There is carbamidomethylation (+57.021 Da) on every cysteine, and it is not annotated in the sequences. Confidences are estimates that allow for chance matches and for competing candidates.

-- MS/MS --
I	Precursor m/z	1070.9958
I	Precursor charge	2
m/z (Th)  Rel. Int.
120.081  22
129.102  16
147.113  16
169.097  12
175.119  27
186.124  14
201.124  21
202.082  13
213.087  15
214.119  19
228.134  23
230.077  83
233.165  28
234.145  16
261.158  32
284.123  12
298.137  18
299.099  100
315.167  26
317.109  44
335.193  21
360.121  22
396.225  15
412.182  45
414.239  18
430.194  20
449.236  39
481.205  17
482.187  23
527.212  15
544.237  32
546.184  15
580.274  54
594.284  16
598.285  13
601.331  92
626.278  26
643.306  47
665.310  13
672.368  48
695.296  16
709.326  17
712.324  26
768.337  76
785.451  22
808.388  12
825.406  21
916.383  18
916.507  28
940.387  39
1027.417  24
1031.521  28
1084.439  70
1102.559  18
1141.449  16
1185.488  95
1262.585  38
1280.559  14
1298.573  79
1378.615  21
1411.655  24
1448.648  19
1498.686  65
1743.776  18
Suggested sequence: NDSLNVSIITGSGDGMMNTSK
Match confidence: high, 99%
Mods: none | Formula: C85H145N25O35S2 | Theoretical neutral mass: 2139.9776 Da | Mass error: -0.3 ppm | Share of listed intensity explained: 64% | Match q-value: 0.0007 | Observed mass: 2139.977 Da | Order not shown by the fragments: N1-D2, G13-D14, G15-M16
Identified fragments: 129.102 y1-H2O, 147.113 y1, 186.124 int NV-CO, 201.124 int SL, 202.082 a2, 214.119 int NV, 228.134 int LN, 230.077 b2, 234.145 y2, 299.099 b3-H2O, 315.167 int SLN, 317.109 b3, 335.193 y3, 412.182 b4-H2O, 414.239 int SLNV, 430.194 b4, 449.236 y4, 527.212 b5-NH3, 544.237 b5, 580.274 y5, 626.278 b6-NH3, 643.306 b6, 712.324 b7-H2O, 768.337 y7, 825.406 b8-H2O, 940.387 y9, 1027.417 y10, 1084.439 y11, 1185.488 y12, 1280.559 y13-H2O, 1298.573 y13, 1411.655 y14, 1498.686 y15

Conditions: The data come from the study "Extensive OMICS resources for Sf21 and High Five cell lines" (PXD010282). Species in the dataset: Spodoptera frugiperda and Trichoplusia ni. Recorded for this sample: strain: Sf21; material: cells; extract: tryptic peptides, high pH reversed-phase prefractionated; method: MaxQuant Andromeda peak list, HCD FTMS. Protein digestion was performed with trypsin. Fragment peaks have been charge-reduced to 1+ wherever their charge could be determined.